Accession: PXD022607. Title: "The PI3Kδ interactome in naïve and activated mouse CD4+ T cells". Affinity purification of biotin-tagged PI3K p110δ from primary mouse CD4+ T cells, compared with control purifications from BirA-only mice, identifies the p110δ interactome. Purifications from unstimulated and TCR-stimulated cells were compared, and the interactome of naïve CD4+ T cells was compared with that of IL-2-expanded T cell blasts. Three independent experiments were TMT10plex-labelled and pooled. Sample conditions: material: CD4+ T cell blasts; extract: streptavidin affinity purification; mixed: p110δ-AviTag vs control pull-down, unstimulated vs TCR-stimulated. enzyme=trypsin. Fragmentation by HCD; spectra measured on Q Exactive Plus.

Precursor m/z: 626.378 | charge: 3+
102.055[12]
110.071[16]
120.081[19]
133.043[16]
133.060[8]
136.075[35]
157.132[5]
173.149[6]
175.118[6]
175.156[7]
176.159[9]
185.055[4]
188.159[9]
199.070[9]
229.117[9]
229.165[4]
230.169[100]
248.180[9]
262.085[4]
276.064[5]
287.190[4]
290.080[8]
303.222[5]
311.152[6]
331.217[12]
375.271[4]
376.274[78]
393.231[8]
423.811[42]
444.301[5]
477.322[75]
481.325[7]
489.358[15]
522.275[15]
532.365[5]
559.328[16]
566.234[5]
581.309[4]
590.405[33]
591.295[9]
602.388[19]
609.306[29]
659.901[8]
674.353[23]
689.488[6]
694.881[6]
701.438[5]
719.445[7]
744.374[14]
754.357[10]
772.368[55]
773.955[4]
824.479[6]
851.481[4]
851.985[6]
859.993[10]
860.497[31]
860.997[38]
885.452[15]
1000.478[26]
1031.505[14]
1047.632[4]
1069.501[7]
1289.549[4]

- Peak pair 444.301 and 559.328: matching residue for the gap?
  Peak-to-peak difference 115.027; matches aspartate (D), residue mass 115.027.

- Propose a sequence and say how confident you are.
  {"[TMT6plex]-TIDDLEDK[TMT6plex]LK[TMT6plex]": "99%"}

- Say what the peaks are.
  376.274	y1
489.358	y2
423.811	y3 2+
481.325	y4 2+
602.388	y6 2+
659.901	y7 2+
773.955	y9 2+
331.217	b1
444.301	b2
559.328	b3
674.353	b4
1031.505	b7
694.881	b8 2+
303.222	a1
102.055	imm E
230.169	intact tag

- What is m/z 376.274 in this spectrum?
  m/z 376.274 represents y1, namely the last residue (K), charge 1+.

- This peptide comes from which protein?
  Tropomyosin 3, related sequence 7 (Tpm3-rs7, D3Z2H9), residues 216 to 225 (other genes whose proteins hold it: 1).

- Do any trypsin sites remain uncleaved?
  missed=1; after K8.